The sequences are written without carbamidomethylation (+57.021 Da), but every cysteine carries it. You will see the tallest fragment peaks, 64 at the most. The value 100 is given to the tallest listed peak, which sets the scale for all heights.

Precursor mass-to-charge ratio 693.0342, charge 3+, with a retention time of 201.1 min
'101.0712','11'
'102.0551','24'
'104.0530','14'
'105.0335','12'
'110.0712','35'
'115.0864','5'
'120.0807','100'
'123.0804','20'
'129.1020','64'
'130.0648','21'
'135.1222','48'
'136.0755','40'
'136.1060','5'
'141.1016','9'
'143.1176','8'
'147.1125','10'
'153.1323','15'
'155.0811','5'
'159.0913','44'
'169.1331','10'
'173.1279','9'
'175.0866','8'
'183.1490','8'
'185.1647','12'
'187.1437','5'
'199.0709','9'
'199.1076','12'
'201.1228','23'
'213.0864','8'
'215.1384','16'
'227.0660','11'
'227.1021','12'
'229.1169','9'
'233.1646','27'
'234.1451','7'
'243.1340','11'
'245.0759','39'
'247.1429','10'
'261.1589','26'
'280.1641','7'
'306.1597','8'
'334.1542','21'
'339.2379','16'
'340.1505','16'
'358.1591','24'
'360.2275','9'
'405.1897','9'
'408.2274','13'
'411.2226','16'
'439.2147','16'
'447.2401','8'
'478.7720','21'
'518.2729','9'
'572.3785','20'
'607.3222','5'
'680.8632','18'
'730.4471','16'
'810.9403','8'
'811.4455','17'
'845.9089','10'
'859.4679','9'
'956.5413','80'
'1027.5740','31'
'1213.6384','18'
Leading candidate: EDLVFIFWAPESAPLKSK [firm, 99%]
Precursor mass error: -6.0 ppm
Bonds covered: 10 of 17
Order taken from the database: E1-D2, F5-I6, F7-W8, P10-E11, S12-A13, P14-K16
Explained peaks: a1 102.0551 | immonium F 120.0807 | y1-H2O 129.1020 | y1 147.1125 | immonium W 159.0913 | internal-PE-CO 199.1076 | internal-DL-CO 201.1228 | b2-H2O 227.0660 | internal-PE 227.1021 | internal-DL 229.1169 | internal-FI-CO 233.1646 | y2 234.1451 | b2 245.0759 | internal-VF 247.1429 | internal-FI 261.1589 | internal-FW-CO 306.1597 | internal-FW 334.1542 | internal-PLK 339.2379 | b3-H2O 340.1505 | b3 358.1591 | internal-LVF 360.2275 | internal-FWA 405.1897 | internal-FIF 408.2274 | b4-H2O 439.2147 | internal-IFW 447.2401 | y9++ 478.7720 | internal-IFWA 518.2729 | y5 572.3785 | y12++ 680.8632 | y7 730.4471 | y14++ 810.9403 | y9 956.5413 | y10 1027.5740

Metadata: The sample material stems from Homo sapiens. The protease here was trypsin. MS2 fragmentation method: HCD.